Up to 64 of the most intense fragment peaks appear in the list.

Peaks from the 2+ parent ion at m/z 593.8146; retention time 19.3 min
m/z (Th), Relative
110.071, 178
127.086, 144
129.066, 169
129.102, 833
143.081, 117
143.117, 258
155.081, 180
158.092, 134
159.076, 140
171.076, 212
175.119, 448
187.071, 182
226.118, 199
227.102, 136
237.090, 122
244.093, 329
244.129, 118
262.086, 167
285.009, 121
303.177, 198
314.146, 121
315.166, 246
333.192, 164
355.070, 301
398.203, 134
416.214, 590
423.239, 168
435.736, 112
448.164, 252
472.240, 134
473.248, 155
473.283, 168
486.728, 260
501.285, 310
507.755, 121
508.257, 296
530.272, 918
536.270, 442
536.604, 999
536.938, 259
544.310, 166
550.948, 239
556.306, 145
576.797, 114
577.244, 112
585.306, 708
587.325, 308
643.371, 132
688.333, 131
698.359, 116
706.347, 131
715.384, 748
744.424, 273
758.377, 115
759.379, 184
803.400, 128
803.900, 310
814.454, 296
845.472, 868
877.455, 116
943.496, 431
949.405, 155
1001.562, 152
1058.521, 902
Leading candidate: KDEVQNAVQR
ID confidence: high
PTMs: none
Formula: C48H83N17O18
Monoisotopic mass: 1185.6102 Da
Precursor mass error: +3.7 ppm
Bond coverage: 8 of 9
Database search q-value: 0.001
Marked peaks:
y9: 1058.521
y6: 715.384
y1: 175.119
y8: 943.496
y5: 587.325
y7: 814.454
b2-18: 226.118
y2: 303.177
y4: 473.283
b2-17: 227.102
y1-17: 158.092
b4: 472.240
int. QNA: 314.146
b2: 244.129
y6-17: 698.359

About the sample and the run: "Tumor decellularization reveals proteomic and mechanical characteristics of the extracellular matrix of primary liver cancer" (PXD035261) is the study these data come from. Species of origin: Homo sapiens. Cleavage enzyme: trypsin. The peptide ions were fragmented by HCD; the mass spectrometer was Orbitrap Fusion Lumos.